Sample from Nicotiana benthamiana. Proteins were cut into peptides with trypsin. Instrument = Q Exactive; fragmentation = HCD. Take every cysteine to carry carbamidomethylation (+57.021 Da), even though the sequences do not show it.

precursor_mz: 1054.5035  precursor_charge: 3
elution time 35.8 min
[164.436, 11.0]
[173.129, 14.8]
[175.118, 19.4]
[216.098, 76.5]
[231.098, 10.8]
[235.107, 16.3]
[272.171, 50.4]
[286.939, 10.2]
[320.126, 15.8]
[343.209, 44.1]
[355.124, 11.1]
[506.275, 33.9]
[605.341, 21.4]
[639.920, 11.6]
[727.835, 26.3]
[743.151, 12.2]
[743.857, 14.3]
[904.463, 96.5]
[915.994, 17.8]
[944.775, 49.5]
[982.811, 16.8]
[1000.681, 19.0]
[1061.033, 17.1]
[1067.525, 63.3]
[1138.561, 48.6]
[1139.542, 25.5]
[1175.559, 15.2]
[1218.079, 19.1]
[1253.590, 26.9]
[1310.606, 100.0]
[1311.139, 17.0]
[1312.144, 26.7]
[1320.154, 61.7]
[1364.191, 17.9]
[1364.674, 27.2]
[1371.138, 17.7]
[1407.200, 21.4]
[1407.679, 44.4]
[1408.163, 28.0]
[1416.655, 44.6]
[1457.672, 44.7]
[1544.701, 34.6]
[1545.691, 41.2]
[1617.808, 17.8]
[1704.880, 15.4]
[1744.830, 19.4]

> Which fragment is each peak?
{"y1": 175.118, "internal-SF": 235.107, "y2": 272.171, "internal-FGD": 320.126, "y3": 343.209, "y4": 506.275, "y5": 605.341, "b14-H2O²⁺": 743.857, "y8": 904.463, "y9": 1067.525, "y10": 1138.561, "y11": 1253.590, "y12": 1310.606, "y24-H2O²⁺": 1311.139, "y24²⁺": 1320.154, "y26²⁺": 1407.200, "y13": 1457.672, "y14": 1544.701, "y14+i": 1545.691, "b15": 1617.808, "y16": 1744.830}

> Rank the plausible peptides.
TSCSSPALTRDQISLSFGDAYGNQVYAPR
Confidence: 99%

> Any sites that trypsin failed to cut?
Number missed: 1, directly after R10.